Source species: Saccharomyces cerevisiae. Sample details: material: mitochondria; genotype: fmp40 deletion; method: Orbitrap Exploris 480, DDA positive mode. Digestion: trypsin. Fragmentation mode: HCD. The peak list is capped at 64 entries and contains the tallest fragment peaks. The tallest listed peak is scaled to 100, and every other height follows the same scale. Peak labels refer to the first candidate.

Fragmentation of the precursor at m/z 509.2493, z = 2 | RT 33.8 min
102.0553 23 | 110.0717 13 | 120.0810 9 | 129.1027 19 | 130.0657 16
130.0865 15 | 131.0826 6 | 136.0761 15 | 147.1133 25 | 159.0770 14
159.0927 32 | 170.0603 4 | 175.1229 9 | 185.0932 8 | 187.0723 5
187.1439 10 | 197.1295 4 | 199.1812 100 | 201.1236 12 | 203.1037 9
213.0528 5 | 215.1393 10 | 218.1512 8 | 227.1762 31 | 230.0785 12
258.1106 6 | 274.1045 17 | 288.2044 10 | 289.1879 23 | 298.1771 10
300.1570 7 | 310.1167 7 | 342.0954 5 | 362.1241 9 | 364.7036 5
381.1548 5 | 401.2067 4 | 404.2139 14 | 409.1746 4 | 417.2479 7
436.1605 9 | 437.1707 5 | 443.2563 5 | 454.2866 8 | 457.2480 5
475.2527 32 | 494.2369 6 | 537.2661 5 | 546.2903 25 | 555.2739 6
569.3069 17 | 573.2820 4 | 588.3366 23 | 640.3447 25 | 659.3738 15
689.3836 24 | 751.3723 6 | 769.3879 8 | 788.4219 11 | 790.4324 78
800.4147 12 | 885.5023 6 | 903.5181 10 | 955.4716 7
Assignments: y2 +LR at 288.2044, y3 +E at 417.2479, y4 +E at 546.2903, y5 +L at 659.3738, y6 +E at 788.4219, b2 +DN at 230.0785, b2-NH3 at 213.0528, b3-NH3 at 342.0954, imm. E at 102.0553
Ranking:
- DNELEELR [90%]
PTMs: none
Theoretical neutral mass: 1016.4775 Da
Precursor error: +6.5 ppm
Bond coverage: 5 of 7
Protein: Medium-chain fatty acid ethyl ester synthase/esterase 2 (EHT1, P38295)
Protein positions: 154-161
Observed mass: 1016.484 Da
Stretches of unproven order: D1-N2, L7-R8